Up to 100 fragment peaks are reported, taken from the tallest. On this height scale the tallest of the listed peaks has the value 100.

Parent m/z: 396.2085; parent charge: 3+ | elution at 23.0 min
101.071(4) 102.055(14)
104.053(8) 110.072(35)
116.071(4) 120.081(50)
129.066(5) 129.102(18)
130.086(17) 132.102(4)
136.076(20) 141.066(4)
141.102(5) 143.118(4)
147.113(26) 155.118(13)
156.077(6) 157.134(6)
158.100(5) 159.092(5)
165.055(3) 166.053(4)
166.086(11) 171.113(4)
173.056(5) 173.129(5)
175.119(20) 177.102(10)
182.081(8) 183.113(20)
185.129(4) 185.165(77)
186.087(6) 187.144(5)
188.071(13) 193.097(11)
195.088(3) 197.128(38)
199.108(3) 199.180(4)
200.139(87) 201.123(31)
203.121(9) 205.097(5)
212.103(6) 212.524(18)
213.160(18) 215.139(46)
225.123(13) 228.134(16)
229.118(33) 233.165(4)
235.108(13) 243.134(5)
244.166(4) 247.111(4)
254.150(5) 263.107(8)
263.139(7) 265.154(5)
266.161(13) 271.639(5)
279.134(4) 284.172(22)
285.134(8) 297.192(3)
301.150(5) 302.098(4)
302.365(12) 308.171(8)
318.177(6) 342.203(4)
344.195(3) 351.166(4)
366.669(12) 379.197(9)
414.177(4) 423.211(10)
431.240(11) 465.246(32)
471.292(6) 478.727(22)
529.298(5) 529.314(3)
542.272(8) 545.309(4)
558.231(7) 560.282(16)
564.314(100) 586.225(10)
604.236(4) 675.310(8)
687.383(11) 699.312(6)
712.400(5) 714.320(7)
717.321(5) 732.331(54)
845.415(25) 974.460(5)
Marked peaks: 147.113 = y(1), 284.172 = y(2), 431.240 = y(3), 560.282 = y(4), 675.310 = y(5), 732.331 = y(6), 366.669 = y(6)²⁺, 845.415 = y(7), 423.211 = y(7)²⁺, 974.460 = y(8), 213.160 = b(2), 342.203 = b(3), 129.102 = y(1)-H2O, 130.086 = y(1)-NH3, 266.161 = y(2)-H2O, 542.272 = y(4)-H2O, 271.639 = y(4)-H2O²⁺, 714.320 = y(6)-H2O, 478.727 = y(8)-H2O²⁺, 185.165 = a(2), 302.098 = internal-GDE, 414.177 = internal-EFH, 102.055 = imm(E), 110.072 = imm(H), 120.081 = imm(F)
Possible peptides:
1) LVQ(+0.98)LGDEFHK - very high
Chemical formula: C54H83N13O17 | Precursor error: +0.6 ppm | Matched intensity: 36% | Source protein: Type 4 apparatus protein DotZ (dotZ, Q5ZV91) | Position in protein: 111-120 | Observed mass: 1185.604 Da | Residues the ladder does not order: L1-V2

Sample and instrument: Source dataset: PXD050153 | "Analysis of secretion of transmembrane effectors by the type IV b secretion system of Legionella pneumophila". Organism of origin: Legionella pneumophila. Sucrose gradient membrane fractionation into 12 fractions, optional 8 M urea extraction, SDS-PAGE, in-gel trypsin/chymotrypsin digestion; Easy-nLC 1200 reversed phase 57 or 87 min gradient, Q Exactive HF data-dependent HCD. The digesting enzyme was trypsin. Fragmentation technique: HCD.